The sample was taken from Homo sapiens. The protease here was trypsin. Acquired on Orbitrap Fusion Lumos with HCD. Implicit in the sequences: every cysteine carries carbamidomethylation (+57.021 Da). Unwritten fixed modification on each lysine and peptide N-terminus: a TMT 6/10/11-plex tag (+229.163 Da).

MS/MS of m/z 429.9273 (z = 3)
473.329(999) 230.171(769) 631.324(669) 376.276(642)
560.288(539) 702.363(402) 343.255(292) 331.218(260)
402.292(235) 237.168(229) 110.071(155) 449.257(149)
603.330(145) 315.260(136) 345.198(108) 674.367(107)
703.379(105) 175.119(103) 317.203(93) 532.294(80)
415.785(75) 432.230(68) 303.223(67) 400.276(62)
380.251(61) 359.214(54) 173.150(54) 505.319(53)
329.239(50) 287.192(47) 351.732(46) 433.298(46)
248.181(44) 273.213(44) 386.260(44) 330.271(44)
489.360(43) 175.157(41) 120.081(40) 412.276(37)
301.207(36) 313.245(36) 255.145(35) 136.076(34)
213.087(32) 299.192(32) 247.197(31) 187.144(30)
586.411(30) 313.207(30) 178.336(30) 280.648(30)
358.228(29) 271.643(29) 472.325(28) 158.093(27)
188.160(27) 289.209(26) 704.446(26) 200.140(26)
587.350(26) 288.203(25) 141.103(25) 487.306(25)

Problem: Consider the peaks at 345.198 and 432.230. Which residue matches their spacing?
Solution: The gap amounts to 87.032; the matching residue is serine (S) at residue mass 87.032.

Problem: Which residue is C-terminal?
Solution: It is lysine (K).

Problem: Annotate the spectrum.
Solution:
- y1 +K, 376.28
- y2 +P, 473.33
- y2++, 237.17
- y3 +L, 586.41
- b1 +D, 345.20
- b2 +S, 432.23
- b3 +Q, 560.29
- b4 +A, 631.32
- b5 +A, 702.36
- a1, 317.20
- a3, 532.29
- a4, 603.33
- a5, 674.37
- whole tag, 230.17

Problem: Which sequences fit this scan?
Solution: DSQAALPK
Estimated confidence: 0.99
Could also be: none

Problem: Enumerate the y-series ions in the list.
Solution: y1, y2 and y3.

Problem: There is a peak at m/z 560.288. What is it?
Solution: m/z 560.288 represents b3, namely the first 3 residues (DSQ), charge 1+.

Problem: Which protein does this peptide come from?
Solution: Drebrin (DBN1, Q16643), residues 72 to 79.

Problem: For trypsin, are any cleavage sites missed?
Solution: The peptide contains none.